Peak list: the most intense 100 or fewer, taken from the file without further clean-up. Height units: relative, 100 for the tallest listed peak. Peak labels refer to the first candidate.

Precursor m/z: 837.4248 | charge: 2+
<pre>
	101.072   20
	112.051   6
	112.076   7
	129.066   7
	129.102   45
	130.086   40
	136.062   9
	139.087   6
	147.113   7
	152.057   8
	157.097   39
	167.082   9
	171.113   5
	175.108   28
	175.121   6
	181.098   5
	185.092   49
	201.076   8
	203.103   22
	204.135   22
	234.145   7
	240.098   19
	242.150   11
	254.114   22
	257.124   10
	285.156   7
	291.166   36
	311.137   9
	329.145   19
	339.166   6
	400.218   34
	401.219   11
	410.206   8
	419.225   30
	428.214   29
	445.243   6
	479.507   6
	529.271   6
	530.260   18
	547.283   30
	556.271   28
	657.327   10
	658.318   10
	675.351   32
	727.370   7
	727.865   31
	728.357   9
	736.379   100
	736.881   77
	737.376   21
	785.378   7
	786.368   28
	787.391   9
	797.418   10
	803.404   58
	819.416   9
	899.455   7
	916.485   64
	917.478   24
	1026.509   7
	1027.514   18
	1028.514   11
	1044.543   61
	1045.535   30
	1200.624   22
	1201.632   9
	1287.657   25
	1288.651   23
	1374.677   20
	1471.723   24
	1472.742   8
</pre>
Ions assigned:
147.113  y1 +K
204.135  y2 +G
291.166  y3 +S
419.225  y4 +Q
547.283  y5 +Q
675.351  y6 +Q
803.404  y7 +Q
916.485  y8 +L
1044.543  y9 +Q
1200.624  y11 +GV
1287.657  y12 +S
1374.677  y13 +S
1471.723  y14 +P
736.379  y14^2
203.103  b2 +TT
129.102  y1-H2O
130.086  y1-NH3
529.271  y5-H2O
530.260  y5-NH3
657.327  y6-H2O
658.318  y6-NH3
785.378  y7-H2O
786.368  y7-NH3
899.455  y8-NH3
1027.514  y9-NH3
727.370  y14-H2O^2
727.865  y14-NH3^2
185.092  b2-H2O
175.108  a2
157.097  int. GV
242.150  int. QL
257.124  int. QQ
285.156  int. GVQ
329.145  int. PSSG
428.214  int. PSSGV
556.271  int. PSSGVQ
101.072  imm(Q)
736.881  y14^2 M+1
737.376  y14^2 M+2
1028.514  y9-NH3 M+1
1201.632  y11 M+1
1288.651  y12 M+1
Leading candidate: TTPSSGVQLQQQQSGK
Probability: 99%
Modifications: none
Elemental formula: C68H116N22O27
Monoisotopic mass: 1672.8380 Da
Intensity explained: 79%
Backbone bonds with an ion: 13 of 15
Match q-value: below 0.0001
Protein: Negative elongation factor A (Nelf-A, Q86NP2)
Residues: 967-982
Organism: Drosophila melanogaster
Residues whose order the peaks leave open: G6-V7

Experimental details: Organism: Drosophila melanogaster. Protein digestion was performed with trypsin. Recorded with HCD fragmentation (instrument: Q Exactive).